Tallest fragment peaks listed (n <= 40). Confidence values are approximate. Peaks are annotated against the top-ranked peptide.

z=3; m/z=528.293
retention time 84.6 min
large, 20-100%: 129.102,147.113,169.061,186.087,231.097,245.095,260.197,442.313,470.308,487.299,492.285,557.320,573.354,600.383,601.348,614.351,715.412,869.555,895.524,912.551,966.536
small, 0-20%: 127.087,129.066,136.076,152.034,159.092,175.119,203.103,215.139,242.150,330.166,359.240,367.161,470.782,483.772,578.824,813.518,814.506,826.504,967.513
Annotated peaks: y1-18 at 129.102; y1 at 147.113; b2-17 at 169.061; b2 at 186.087; int IGA at 242.150; y2 at 260.197; y10^2 at 578.824; y8-17 at 895.524; y8 at 912.551
First choice: GQIGAPM(ox)PGK(carb)VIDIK, probability 25%
Measured neutral mass: 1581.857 Da

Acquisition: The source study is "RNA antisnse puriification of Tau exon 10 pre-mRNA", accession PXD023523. The sample was obtained from Homo sapiens. Sample conditions: strain: SH-SY5Y; material: cells; genotype: stably expressing Tau minigene; treatment: Tau minigene pre-mRNA probe pull-down; extract: RNA antisense purification after UV crosslinking. Digested with trypsin. Acquisition details: instrument Q Exactive HF, fragmentation HCD.